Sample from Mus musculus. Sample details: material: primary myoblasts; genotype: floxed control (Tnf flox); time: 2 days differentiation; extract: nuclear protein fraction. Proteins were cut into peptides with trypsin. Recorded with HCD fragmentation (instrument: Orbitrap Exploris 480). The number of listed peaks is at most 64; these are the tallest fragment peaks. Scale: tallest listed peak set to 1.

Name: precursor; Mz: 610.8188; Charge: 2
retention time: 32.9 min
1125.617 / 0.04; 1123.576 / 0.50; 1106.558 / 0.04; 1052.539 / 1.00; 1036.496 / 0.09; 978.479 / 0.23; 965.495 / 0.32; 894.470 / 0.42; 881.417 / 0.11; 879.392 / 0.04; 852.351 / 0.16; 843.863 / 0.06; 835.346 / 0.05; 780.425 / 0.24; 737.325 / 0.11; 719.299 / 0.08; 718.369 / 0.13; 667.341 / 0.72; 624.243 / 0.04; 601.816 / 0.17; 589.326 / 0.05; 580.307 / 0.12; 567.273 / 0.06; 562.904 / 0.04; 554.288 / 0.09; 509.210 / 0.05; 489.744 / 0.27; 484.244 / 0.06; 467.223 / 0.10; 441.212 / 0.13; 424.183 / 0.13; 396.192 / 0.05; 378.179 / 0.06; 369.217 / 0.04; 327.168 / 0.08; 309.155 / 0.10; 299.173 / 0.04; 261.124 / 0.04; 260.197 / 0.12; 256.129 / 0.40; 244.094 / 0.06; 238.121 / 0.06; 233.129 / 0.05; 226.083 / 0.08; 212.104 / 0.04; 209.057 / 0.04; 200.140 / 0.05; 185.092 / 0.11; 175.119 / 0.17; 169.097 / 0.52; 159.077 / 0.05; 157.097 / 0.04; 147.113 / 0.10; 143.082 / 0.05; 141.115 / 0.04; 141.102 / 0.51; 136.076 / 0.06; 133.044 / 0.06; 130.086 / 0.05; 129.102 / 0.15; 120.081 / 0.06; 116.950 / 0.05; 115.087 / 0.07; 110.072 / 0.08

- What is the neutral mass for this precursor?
  Using (m/z − 1.00728) × 2, the mass is 1219.623 Da.

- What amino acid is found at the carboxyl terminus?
  R, arginine.

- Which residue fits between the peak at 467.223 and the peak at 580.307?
  Delta = 113.084; match: leucine or isoleucine (L/I) (residue mass 113.084).

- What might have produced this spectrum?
  1) PASANISLYER | 0.99

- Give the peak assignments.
  y_9 1052.539, y_5 667.341, b_2 169.097, a_2 141.102, y_10 1123.576, y_7 894.470, b_3 256.129, y_8 965.495, y_6 780.425, p-H2O++ 601.816, y_1 175.119, b_5 441.212, b_5-NH3 424.183, y_4 580.307, y_3 467.223, b_4-H2O 309.155, b_6 554.288, b_4 327.168, b_3-H2O 238.121, imm Y 136.076, internal-AS 159.077, a_4 299.173, y_10-NH3 1106.558